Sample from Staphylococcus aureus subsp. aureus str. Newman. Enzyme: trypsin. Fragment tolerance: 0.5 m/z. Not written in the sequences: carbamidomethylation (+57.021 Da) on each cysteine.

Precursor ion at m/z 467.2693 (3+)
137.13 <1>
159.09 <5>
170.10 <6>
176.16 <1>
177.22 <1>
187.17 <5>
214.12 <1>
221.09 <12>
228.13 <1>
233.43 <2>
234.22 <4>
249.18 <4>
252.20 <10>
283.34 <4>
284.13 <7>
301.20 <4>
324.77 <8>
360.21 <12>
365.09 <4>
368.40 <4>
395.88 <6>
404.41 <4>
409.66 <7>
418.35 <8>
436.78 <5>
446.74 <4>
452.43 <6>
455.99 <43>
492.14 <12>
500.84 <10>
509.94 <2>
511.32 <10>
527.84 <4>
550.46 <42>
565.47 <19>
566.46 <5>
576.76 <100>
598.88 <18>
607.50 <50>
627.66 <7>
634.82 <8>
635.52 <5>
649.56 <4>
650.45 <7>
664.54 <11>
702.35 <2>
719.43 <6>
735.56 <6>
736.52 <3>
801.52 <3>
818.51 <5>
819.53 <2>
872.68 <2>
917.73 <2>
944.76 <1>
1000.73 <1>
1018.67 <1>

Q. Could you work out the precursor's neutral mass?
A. It comes to 1398.786 Da, via (m/z − 1.00728) × 3.

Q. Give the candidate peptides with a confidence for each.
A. WNVQHAVVTIPK(+8) [0.99]

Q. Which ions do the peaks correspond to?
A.
y11++	607.50
y10++	550.46
y5	565.47
y9-H2O++	492.14
y6	664.54
b4-NH3	511.32
y2	252.20
y9++	500.84
b7++	418.35
b2-NH3	284.13
b6-NH3	719.43
y7	735.56
y8++	436.78
b7-NH3	818.51
y5 isotope	566.46
b2	301.20
y7++	368.40
b7-NH3 isotope	819.53
y8	872.68
y9	1000.73

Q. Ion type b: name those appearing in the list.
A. b2 and b7.